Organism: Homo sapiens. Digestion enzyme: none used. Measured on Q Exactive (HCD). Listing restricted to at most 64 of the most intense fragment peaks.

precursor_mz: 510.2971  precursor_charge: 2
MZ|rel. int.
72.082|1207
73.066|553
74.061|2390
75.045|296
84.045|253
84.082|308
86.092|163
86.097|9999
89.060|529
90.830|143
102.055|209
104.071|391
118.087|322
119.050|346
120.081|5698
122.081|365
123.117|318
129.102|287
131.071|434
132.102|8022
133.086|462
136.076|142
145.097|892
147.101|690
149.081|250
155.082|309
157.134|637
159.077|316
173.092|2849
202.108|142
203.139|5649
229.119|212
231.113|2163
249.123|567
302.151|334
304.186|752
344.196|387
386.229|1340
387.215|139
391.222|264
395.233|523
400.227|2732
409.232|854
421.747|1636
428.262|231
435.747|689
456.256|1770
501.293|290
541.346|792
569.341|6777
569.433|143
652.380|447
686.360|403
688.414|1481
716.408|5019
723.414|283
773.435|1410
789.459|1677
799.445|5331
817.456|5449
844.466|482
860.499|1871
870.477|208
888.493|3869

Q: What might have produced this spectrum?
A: {"REGLLFTAL": "near certain"}

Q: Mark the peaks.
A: 74.061 T immonium, 84.045 E-H2O immonium, 86.097 L/I immonium, 102.055 E immonium, 120.081 F immonium, 132.102 y1, 145.097 internal-TA-CO, 155.082 internal-TA-H2O, 173.092 internal-TA, 203.139 y2, 231.113 internal-FT-H2O, 249.123 internal-FT, 304.186 y3, 400.227 b7-H2O²⁺, 409.232 b7²⁺, 428.262 a4, 435.747 b8-H2O²⁺, 456.256 b4, 501.293 precursor-H2O²⁺, 541.346 a5, 569.341 b5, 688.414 a6, 716.408 b6, 789.459 a7, 799.445 b7-H2O, 817.456 b7, 860.499 a8, 870.477 b8-H2O, 888.493 b8

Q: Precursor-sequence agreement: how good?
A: We calculate m/z 510.2978, so the error is -1.5 ppm.

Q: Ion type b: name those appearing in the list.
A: b4, b5, b6, b7 and b8.

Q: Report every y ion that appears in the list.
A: y1, y2 and y3.